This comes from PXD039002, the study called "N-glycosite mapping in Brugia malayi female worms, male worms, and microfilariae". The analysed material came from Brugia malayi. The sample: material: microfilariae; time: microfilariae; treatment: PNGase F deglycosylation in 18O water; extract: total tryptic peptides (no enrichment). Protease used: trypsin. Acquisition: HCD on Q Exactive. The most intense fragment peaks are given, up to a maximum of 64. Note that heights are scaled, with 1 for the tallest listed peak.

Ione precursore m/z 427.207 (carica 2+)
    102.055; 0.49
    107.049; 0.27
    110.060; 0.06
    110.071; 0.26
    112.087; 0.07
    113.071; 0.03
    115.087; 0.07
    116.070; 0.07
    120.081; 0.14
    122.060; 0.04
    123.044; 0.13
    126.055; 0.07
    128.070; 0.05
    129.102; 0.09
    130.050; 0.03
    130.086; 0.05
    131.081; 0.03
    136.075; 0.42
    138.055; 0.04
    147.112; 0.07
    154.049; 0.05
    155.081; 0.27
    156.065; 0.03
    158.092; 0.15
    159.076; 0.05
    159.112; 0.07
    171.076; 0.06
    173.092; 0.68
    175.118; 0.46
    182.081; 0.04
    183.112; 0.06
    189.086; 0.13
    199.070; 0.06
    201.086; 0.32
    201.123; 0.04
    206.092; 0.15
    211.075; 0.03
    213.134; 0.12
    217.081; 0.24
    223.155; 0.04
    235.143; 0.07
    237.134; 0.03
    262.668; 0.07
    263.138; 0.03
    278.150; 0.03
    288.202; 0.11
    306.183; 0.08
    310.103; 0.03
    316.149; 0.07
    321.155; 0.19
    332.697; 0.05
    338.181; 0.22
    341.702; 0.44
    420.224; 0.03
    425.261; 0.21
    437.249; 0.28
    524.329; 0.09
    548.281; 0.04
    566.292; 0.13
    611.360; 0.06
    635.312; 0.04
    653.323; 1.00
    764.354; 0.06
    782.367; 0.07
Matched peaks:
175.118: y1
338.181: y2
437.249: y3
566.292: y4
653.323: y5
782.367: y6
201.086: b2
158.092: y1-NH3
321.155: y2-NH3
420.224: y3-NH3
548.281: y4-H2O
635.312: y5-H2O
764.354: y6-H2O
173.092: a2
189.086: internal ES-CO
199.070: internal ES-H2O
217.081: internal ES
235.143: internal VY-CO
263.138: internal VY
316.149: internal SEV
102.055: Imm-E
112.087: Imm-R-NH3
136.075: Imm-Y
Hits:
  AESEVYR 99%
PTMs: none
Chemical formula: C36H56N10O14
Calculated mass: 852.3977 Da
Share of listed intensity explained: 59%
Precursor neutral mass: 852.399 Da
Order taken from the database: none